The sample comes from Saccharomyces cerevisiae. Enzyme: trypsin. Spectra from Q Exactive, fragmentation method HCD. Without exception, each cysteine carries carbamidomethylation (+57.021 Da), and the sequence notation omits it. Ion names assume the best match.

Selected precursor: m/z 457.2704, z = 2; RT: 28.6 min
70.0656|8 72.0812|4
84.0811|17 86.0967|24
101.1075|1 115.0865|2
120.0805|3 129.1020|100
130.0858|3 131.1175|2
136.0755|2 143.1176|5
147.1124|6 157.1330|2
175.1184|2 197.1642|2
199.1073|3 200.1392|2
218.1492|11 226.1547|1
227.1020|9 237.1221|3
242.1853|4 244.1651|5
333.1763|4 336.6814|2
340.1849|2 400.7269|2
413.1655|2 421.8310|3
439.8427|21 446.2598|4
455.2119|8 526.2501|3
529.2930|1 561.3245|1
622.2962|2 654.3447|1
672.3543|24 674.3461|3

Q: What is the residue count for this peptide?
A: The peptide is 8 residues long.

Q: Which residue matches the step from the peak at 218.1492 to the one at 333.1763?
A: For a gap of 115.0271, the match is aspartate (D), with residue mass 115.0269.

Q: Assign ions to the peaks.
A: 70.0656 -> imm(P), 84.0811 -> imm(K-NH3), 86.0967 -> imm(L/I), 101.1075 -> imm(K), 129.1020 -> y1-H2O, 130.0858 -> y1-NH3, 147.1124 -> y1, 200.1392 -> y2-H2O, 218.1492 -> y2, 242.1853 -> b2, 333.1763 -> y3, 336.6814 -> y6(2+), 340.1849 -> b6-NH3(2+), 400.7269 -> y7(2+), 446.2598 -> y4, 455.2119 -> internal PEID, 526.2501 -> internal PEIDA, 654.3447 -> y6-H2O, 672.3543 -> y6

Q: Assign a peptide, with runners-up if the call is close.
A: IKPEIDAK
Est. probability: 99%